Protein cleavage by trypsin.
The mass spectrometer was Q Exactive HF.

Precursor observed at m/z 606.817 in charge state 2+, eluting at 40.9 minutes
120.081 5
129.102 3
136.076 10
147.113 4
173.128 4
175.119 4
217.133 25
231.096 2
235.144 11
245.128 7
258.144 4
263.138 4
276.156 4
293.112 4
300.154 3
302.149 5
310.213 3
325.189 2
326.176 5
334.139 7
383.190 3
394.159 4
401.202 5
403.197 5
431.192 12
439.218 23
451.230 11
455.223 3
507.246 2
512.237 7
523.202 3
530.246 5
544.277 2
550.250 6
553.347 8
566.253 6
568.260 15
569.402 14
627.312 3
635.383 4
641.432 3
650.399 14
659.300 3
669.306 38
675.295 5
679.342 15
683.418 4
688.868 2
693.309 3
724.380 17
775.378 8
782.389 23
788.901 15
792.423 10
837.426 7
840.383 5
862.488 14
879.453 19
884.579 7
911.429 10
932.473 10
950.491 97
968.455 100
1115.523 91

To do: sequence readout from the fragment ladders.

Precursor neutral mass is 1211.619 Da (m/z 606.817, charge state 2+).

The y ions, taken from the C-terminus, build up from water plus a proton (19.018):
y1 175.119: +156.101 = R
y3 451.230: +276.111 = a gap that may be E + F (this step gives no order)
y4 566.253: +115.023 = D
y5 679.342: +113.089 = L/I
y6 792.423: +113.081 = L/I
y7 879.453: +87.030 = S
y8 950.491: +71.038 = A
Difference between MH+ and the last y ion: 262.14 = a gap that may be V + Y (this step gives no order)

Result: (262.14 Da)ASLLD(276.111 Da)R, incomplete where a mass is shown. L is written for L/I.

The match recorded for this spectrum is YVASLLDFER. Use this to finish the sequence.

The gap of 262.14 is YV, calculated 262.132.
The gap of 276.111 is FE, calculated 276.111.
Whole peptide: calculated 1211.619 Da, measured 1211.619.

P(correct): 99%
Matched peaks:
120.081	immonium F
136.076	immonium Y
175.119	y1
235.144	a2
245.128	b2-H2O
258.144	internal VAS
263.138	b2
403.197	b4-H2O
451.230	y3
566.253	y4
679.342	y5
792.423	y6
879.453	y7
932.473	y8-H2O
950.491	y8